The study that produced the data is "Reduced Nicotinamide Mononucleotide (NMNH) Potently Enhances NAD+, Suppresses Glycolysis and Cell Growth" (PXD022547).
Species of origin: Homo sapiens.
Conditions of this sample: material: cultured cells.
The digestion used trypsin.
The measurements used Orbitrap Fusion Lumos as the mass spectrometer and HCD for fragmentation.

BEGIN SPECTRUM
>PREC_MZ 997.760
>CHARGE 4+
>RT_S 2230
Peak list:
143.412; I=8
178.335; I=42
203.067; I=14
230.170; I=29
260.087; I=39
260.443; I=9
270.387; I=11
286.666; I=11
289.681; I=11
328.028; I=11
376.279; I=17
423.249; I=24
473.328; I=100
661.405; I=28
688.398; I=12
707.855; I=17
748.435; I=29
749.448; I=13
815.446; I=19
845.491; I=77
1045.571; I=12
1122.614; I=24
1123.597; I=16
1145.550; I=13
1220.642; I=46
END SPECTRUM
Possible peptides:
- SDGAPASDSK[TMT6plex]PGSSEAAPSSK[TMT6plex]ETPAATEAPSSTPK[TMT6plex], probability 0.90
PTMs: a TMT 6/10/11-plex tag on K10, a TMT 6/10/11-plex tag on K21 and a TMT 6/10/11-plex tag on K35 | Theoretical neutral mass: 3987.0165 Da | Matched intensity: 67% | Cleavages seen: 10 of 34 | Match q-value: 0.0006 | Protein match: Brain acid soluble protein 1 (BASP1, P80723) | Location: 164-198 | Species: Homo sapiens | Precursor neutral mass: 3987.011 Da | Order not shown by the fragments: S1-D2, A4-K10, P11-A17, P18-T27, E28-A29, S32-T33
Peak labels:
- 376.279: y1
- 473.328: y2
- 661.405: y4
- 748.435: y5
- 845.491: y6
- 423.249: y6++
- 1045.571: y8
- 1122.614: y18++
- 203.067: b2
- 260.087: b3
- 1145.550: b10
- 815.446: int PASDSK[TMT6plex]
- 230.170: cleaved tag